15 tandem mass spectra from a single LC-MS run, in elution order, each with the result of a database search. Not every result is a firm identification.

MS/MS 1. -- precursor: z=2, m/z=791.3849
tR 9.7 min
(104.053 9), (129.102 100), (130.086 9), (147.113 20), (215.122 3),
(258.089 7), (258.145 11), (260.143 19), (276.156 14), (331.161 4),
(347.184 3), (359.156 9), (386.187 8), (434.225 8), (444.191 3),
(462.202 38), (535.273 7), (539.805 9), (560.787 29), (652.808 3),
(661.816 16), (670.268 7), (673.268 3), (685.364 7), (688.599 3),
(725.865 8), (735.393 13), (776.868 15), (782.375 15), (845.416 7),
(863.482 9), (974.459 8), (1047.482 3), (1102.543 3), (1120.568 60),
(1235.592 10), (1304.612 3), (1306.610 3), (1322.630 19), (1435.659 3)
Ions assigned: 147.113 (y1 +K), 276.156 (y2 +E), 434.225 (y4 +SA), 535.273 (y5 +T), 735.393 (y7 +SL), 863.482 (y8 +K), 1120.568 (y10 +PC[Carbamidomethyl]), 560.787 (y10^2+), 1322.630 (y12 +SD), 661.816 (y12^2+), 725.865 (y13^2+ +K), 260.143 (b2 +MK), 462.202 (b4 +SD), 1306.610 (b12), 1435.659 (b13 +E), 129.102 (y1-H2O), 130.086 (y1-NH3), 258.145 (y2-H2O), 1304.612 (y12-H2O), 652.808 (y12-H2O^2+), 444.191 (b4-H2O), 782.375 (p-H2O^2+), 258.089 (internal PC[Carbamidomethyl]), 331.161 (internal KSD), 386.187 (internal PC[Carbamidomethyl]K), 104.053 (Imm-M)
Proposed sequence: MKSDPC[Carbamidomethyl]KSLTSAEK
Estimated confidence: 0.99

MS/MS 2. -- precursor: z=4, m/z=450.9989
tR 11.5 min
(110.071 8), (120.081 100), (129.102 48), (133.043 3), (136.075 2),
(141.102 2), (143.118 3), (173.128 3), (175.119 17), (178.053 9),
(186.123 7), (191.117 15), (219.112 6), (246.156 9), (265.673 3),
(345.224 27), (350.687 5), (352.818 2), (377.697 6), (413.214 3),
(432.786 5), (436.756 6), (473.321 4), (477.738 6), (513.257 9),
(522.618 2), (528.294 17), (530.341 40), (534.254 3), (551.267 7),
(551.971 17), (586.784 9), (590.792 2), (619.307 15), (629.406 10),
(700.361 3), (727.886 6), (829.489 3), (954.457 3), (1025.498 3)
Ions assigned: 175.119 (y1 +R), 246.156 (y2 +A), 345.224 (y3 +V), 473.321 (y4 +K), 530.341 (y5 +G), 265.673 (y5^2+), 629.406 (y6 +V), 829.489 (y8 +EA), 727.886 (y13^2+), 528.294 (y14^3+ +K), 551.971 (y15^3+ +A), 219.112 (b2 +FA), 551.267 (b9^2+), 586.784 (b10^2+ +A), 477.738 (b8-H2O^2+), 191.117 (a2), 186.123 (internal GK), 120.081 (Imm-F)
Proposed sequence: FAKERQPDEAVGKVAR
Estimated confidence: 0.99

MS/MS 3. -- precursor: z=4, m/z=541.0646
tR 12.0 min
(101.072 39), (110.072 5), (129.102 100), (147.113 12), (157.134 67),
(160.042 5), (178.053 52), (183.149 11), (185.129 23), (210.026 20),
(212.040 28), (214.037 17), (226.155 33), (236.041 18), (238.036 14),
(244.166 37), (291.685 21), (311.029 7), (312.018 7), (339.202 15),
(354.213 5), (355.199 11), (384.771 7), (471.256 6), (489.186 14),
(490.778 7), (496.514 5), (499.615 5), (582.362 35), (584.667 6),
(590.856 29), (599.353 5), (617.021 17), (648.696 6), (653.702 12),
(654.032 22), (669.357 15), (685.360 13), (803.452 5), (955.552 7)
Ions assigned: 147.113 (y1 +K), 244.166 (y2 +P), 582.362 (y5 +PIQ), 291.685 (y5^2+), 955.552 (y9), 590.856 (y11^2+ +PK), 584.667 (y16^3+), 617.021 (y17^3+ +P), 185.129 (b2 +AI), 129.102 (y1-H2O), 226.155 (y2-H2O), 354.213 (y3-H2O), 355.199 (y3-NH3), 803.452 (y15-H2O^2+), 157.134 (a2), 339.202 (internal IQP), 471.256 (internal PKSSA), 599.353 (internal PKSSAK), 669.357 (internal PKESNI), 101.072 (Imm-Q)
Proposed sequence: AIQPKESNIPKSSAKPIQPK
Estimated confidence: 0.90

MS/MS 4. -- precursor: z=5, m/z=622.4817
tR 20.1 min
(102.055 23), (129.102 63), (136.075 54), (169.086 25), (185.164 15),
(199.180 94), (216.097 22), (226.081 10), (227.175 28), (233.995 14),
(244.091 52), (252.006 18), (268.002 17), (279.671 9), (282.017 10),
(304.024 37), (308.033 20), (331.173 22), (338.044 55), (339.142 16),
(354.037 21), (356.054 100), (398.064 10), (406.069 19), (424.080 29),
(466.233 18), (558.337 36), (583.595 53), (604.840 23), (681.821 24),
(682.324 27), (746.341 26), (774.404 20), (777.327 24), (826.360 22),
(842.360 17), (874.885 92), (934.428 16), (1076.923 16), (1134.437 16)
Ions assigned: 558.337 (y5), 279.671 (y5^2+), 774.404 (y7 +SE), 934.428 (y8 +C[Carbamidomethyl]), 681.821 (y12^2+), 746.341 (y13^2+ +E), 826.360 (y14^2+ +C[Carbamidomethyl]), 874.885 (y15^2+ +P), 583.595 (y15^3+), 1076.923 (y18^2+ +C[Carbamidomethyl]ED), 842.360 (y21^3+ +PFK), 227.175 (b2 +LL), 129.102 (y1-H2O), 199.180 (a2), 102.055 (Imm-E), 682.324 (y12^2+ M+1)
Proposed sequence: LLNENPFKC[Carbamidomethyl]EDPC[Carbamidomethyl]EGENKC[Carbamidomethyl]SEPRASK
Estimated confidence: 0.90

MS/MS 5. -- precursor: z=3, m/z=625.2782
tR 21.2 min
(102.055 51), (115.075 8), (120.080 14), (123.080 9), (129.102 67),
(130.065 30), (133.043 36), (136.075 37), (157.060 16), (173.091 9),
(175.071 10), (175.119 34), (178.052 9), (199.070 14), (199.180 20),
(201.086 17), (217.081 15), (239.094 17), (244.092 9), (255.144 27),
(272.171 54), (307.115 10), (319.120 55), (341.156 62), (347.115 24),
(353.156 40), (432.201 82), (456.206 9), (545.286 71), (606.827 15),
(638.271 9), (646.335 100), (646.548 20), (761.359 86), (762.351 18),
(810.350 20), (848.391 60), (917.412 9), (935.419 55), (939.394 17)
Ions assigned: 175.119 (y1 +R), 272.171 (y2 +P), 432.201 (y3 +C[Carbamidomethyl]), 545.286 (y4 +L), 646.335 (y5 +T), 761.359 (y6 +D), 848.391 (y7 +S), 935.419 (y8 +S), 347.115 (b2 +C[Carbamidomethyl]W), 638.271 (b4 +KY), 810.350 (b6 +TA), 939.394 (b7 +E), 255.144 (y2-NH3), 917.412 (y8-H2O), 133.043 (a1), 319.120 (a2), 157.060 (internal SS-H2O), 173.091 (internal TA), 175.071 (internal SS), 199.070 (internal ES-H2O), 201.086 (internal AE), 217.081 (internal ES), 102.055 (Imm-E), 136.075 (Imm-Y)
Proposed sequence: C[Carbamidomethyl]WKYTAESSDTLC[Carbamidomethyl]PR
Estimated confidence: 0.99

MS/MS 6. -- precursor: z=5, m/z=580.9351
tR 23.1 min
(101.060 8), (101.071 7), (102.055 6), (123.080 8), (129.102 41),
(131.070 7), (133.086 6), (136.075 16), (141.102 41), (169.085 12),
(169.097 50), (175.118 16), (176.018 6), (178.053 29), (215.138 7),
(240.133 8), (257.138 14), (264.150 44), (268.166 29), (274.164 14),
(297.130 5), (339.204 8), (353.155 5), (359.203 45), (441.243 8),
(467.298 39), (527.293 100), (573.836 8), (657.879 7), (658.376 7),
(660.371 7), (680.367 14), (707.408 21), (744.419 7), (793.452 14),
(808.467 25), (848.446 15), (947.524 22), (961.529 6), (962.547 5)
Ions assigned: 175.118 (y1 +R), 359.203 (y3 +PS), 527.293 (y5 +PA), 264.150 (y5^2+), 808.467 (y8 +PAI), 660.371 (y13^2+), 744.419 (y15^2+ +PA), 467.298 (b5), 947.524 (b10), 573.836 (b12^2+ +KA), 657.879 (b14^2+ +PA), 707.408 (b15^2+ +V), 274.164 (b6-NH3^2+), 141.102 (internal AP-CO), 169.097 (internal AP), 240.133 (internal APA), 268.166 (internal PAV), 339.204 (internal APAV), 441.243 (internal PSQK), 101.071 (Imm-Q), 658.376 (b14^2+ M+1)
Proposed sequence: KAPAVPAPSQKAPAVPAPSQKAPAIPAPSR
Estimated confidence: 0.90

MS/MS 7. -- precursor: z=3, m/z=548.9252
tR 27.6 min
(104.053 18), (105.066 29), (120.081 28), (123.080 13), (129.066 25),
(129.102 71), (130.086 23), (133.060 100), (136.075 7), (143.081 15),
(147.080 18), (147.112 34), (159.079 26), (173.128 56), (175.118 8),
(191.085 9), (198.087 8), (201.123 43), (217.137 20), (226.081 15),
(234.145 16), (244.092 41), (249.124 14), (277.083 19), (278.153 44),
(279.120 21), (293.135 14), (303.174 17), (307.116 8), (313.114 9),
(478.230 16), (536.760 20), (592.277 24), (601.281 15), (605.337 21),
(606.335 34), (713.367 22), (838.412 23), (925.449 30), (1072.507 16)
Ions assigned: 147.112 (y1 +K), 278.153 (y2 +M), 478.230 (y4 +AE), 606.335 (y5 +K), 838.412 (y7 +TM), 925.449 (y8 +S), 1072.507 (y9 +F), 536.760 (y9^2+), 601.281 (y10^2+ +E), 244.092 (b2 +N[Deamidated]Q), 129.102 (y1-H2O), 130.086 (y1-NH3), 592.277 (y10-H2O^2+), 226.081 (b2-H2O), 313.114 (b3-H2O), 104.053 (Imm-M), 120.081 (Imm-F)
Proposed sequence: N[Deamidated]QSLEFSTMKAEMK
Estimated confidence: 0.65
Runners-up: NQ[Deamidated]SLEFSTMKAEMK - 0.30

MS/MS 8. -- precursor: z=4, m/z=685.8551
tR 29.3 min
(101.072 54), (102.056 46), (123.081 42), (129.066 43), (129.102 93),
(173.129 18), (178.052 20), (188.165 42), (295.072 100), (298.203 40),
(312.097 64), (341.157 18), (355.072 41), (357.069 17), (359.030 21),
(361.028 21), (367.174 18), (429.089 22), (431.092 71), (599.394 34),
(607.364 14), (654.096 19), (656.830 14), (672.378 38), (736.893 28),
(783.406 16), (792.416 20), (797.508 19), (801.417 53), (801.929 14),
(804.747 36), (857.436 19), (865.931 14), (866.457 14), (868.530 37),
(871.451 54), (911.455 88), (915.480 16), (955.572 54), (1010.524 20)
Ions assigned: 797.508 (y8), 868.530 (y9 +A), 955.572 (y10 +S), 672.378 (y13^2+ +MEK), 736.893 (y14^2+ +E), 801.417 (y15^2+ +E), 865.931 (y16^2+ +E), 915.480 (y17^2+ +V), 804.747 (y22^3+), 871.451 (y24^3+ +SL), 129.066 (b2 +GA), 911.455 (b9), 1010.524 (b10 +V), 792.416 (y15-H2O^2+), 857.436 (y16-NH3^2+), 101.072 (a2), 102.056 (Imm-E)
Proposed sequence: GASLAREPEVEEEMEKSALGGGKLPR
Estimated confidence: 0.90

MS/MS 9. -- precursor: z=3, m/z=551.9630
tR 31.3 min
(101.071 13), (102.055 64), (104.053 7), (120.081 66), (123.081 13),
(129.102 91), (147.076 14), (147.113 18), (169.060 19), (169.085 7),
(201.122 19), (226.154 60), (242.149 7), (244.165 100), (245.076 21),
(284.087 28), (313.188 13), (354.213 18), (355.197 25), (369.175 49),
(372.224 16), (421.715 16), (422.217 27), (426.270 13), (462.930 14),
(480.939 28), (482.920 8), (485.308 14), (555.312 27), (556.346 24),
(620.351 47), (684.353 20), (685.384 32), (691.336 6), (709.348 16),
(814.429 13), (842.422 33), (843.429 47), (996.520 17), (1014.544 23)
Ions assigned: 147.113 (y1 +K), 244.165 (y2 +P), 372.224 (y3 +Q), 485.308 (y4 +I), 556.346 (y5 +A), 685.384 (y6 +E), 814.429 (y7 +E), 1014.544 (y9 +SL), 620.351 (y11^2+ +PK), 129.102 (y1-H2O), 226.154 (y2-H2O), 354.213 (y3-H2O), 355.197 (y3-NH3), 169.060 (b2-H2O), 284.087 (b3-H2O), 709.348 (b7-H2O), 102.055 (a1), 201.122 (internal SL), 242.149 (internal IQ), 313.188 (internal PKS), 426.270 (internal IPKS), 555.312 (internal PKSLE), 684.353 (internal PKSLEE), 101.071 (Imm-Q)
Proposed sequence: EGDIPKSLEEAIQPK
Estimated confidence: 0.50
Runners-up: EGDLPKSLEEAIQPK - 0.50

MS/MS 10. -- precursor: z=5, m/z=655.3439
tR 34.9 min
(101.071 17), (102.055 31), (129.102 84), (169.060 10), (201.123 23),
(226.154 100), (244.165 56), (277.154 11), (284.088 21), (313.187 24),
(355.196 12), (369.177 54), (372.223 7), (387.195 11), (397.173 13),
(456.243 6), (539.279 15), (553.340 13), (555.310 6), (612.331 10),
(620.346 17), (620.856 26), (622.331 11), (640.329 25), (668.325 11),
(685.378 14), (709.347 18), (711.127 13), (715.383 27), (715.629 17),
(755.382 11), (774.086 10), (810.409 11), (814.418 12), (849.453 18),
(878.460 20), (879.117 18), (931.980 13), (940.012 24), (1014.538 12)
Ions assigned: 244.165 (y2 +PK), 372.223 (y3 +Q), 685.378 (y6 +EAI), 814.418 (y7 +E), 1014.538 (y9 +SL), 620.346 (y11^2+ +PK), 940.012 (y17^2+), 774.086 (y21^3+), 849.453 (y23^3+ +PE), 878.460 (y24^3+ +S), 640.329 (b6), 810.409 (b15^2+), 129.102 (y1-H2O), 226.154 (y2-H2O), 355.196 (y3-NH3), 169.060 (b2-H2O), 284.088 (b3-H2O), 397.173 (b4-H2O), 622.331 (b6-H2O), 709.347 (b7-H2O), 102.055 (a1), 612.331 (a6), 201.123 (internal SL), 313.187 (internal PKS), 539.279 (internal PKSPE), 555.310 (internal PKSLE), 668.325 (internal PKSPEE), 101.071 (Imm-Q)
Proposed sequence: EGDIPKSPEEAIQPKEGDIPKSLEEAIQPK
Estimated confidence: 0.90

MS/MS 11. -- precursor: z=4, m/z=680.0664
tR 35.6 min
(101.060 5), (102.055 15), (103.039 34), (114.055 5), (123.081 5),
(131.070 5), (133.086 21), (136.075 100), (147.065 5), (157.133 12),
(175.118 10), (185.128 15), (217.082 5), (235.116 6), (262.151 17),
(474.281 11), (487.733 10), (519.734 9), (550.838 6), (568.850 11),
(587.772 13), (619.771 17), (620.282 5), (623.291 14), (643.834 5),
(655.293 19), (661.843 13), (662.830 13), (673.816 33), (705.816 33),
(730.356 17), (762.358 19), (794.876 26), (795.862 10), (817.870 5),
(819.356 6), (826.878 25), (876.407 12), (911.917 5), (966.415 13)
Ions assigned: 175.118 (y1 +R), 262.151 (y2 +S), 519.734 (y9^2+), 619.771 (y11^2+ +AE), 655.293 (y12^2+ +A), 705.816 (y13^2+ +T), 762.358 (y14^2+ +L), 826.878 (y15^2+ +E), 876.407 (y16^2+ +V), 185.128 (b2 +IA), 966.415 (b9), 487.733 (y9-CH4SO^2+), 587.772 (y11-CH4SO^2+), 623.291 (y12-CH4SO^2+), 673.816 (y13-CH4SO^2+), 730.356 (y14-CH4SO^2+), 794.876 (y15-CH4SO^2+), 817.870 (y15-H2O^2+), 157.133 (a2), 217.082 (internal SE), 102.055 (Imm-E), 136.075 (Imm-Y)
Proposed sequence: IASEMAYEAVELTAAEM[Oxidation]RGTGEESR
Estimated confidence: 0.90

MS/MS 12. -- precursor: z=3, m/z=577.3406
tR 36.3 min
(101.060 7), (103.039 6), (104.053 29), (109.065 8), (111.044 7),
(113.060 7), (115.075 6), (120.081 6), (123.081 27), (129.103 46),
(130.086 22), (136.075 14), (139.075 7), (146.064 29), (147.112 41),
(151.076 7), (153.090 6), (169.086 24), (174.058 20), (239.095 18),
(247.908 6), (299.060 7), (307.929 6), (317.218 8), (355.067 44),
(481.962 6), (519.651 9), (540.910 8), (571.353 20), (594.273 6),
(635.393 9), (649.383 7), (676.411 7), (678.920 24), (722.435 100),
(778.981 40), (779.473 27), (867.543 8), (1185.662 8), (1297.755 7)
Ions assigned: 147.112 (y1 +K), 317.218 (y3 +GL), 571.353 (y10^2+), 678.920 (y12^2+ +SK), 722.435 (y13^2+ +S), 481.962 (y13^3+), 778.981 (y14^2+ +I), 519.651 (y14^3+), 174.058 (b1 +[Acetyl]-M), 129.103 (y1-H2O), 130.086 (y1-NH3), 146.064 (a1), 104.053 (Imm-M), 136.075 (Imm-Y)
Proposed sequence: [Acetyl]-MISSKPRLVVPYGLK
Estimated confidence: 0.99

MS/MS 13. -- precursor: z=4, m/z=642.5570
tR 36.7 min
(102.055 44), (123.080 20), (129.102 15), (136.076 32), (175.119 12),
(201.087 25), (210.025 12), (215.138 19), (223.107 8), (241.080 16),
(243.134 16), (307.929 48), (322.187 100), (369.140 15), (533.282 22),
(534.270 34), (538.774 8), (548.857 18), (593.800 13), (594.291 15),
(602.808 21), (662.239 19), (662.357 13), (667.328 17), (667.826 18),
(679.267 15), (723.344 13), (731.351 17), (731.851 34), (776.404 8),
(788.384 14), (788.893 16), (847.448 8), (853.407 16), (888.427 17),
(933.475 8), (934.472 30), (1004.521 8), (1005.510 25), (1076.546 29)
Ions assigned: 175.119 (y1 +R), 322.187 (y2 +F), 534.270 (y4 +PN[Deamidated]), 662.357 (y5 +K), 776.404 (y6 +N), 847.448 (y7 +A), 934.472 (y8 +S), 1005.510 (y9 +A), 1076.546 (y10 +A), 538.774 (y10^2+), 602.808 (y11^2+ +Q), 667.328 (y12^2+ +E), 731.851 (y13^2+ +E), 788.384 (y14^2+ +L), 888.427 (y16^2+ +AE), 679.267 (b7), 593.800 (y11-H2O^2+), 594.291 (y11-NH3^2+), 723.344 (y13-NH3^2+), 662.239 (b7-NH3), 223.107 (a2), 201.087 (internal AE), 215.138 (internal EL-CO), 243.134 (internal EL), 102.055 (Imm-E), 136.076 (Imm-Y), 667.826 (y12^2+ M+1), 788.893 (y14^2+ M+1)
Proposed sequence: YSNDGAALAELEEQAASANKPN[Deamidated]FR
Estimated confidence: 0.98

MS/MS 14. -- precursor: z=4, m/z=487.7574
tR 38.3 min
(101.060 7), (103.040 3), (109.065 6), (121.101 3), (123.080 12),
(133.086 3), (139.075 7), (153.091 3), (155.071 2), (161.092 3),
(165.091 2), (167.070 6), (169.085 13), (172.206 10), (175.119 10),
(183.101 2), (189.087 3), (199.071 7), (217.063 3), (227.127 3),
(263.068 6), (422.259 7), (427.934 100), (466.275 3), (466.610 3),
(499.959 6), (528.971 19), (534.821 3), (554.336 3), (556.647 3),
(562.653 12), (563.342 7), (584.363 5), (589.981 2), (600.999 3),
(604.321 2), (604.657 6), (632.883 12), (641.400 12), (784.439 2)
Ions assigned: 175.119 (y1 +R), 641.400 (y10^2+), 427.934 (y10^3+), 466.275 (y11^3+ +D), 499.959 (y12^3+ +T), 528.971 (y13^3+ +S), 562.653 (y14^3+ +T), 600.999 (y15^3+ +D), 263.068 (b2 +M[Oxidation]D), 534.821 (y8-NH3^2+), 584.363 (y9-NH3^2+), 632.883 (y10-NH3^2+), 784.439 (y13-NH3^2+), 199.071 (b2-CH4SO), 161.092 (internal TS-CO), 189.087 (internal TS), 466.610 (y11^3+ M+1)
Proposed sequence: M[Oxidation]DTSTDPVRVLSWLRR
Estimated confidence: 0.90

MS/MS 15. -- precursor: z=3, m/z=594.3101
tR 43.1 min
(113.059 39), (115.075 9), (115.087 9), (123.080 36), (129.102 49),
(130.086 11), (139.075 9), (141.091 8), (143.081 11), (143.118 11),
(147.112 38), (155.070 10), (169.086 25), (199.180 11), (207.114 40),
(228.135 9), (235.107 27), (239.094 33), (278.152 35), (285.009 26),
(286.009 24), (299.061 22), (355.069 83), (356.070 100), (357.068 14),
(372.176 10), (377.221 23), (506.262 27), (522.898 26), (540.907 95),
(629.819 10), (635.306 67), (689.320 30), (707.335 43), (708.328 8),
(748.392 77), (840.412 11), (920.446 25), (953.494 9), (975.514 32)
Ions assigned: 147.112 (y1 +K), 278.152 (y2 +M), 377.221 (y3 +V), 506.262 (y4 +E), 635.306 (y5 +Q[Deamidated]), 748.392 (y6 +L), 975.514 (y9 +GGL), 143.081 (b2 +AA), 707.335 (b7), 920.446 (b10 +VGG), 129.102 (y1-H2O), 130.086 (y1-NH3), 689.320 (b7-H2O), 629.819 (b13-NH3^2+), 115.087 (a2), 228.135 (internal GGL), 372.176 (internal LQ[Deamidated]E)
Proposed sequence: AAEKGYSVGGLLQ[Deamidated]EVMK
Estimated confidence: 0.99

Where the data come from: organism=Homo sapiens. Sample conditions: material: ejaculated spermatozoa. Digestion: trypsin. Tandem mass spectra were obtained by HCD.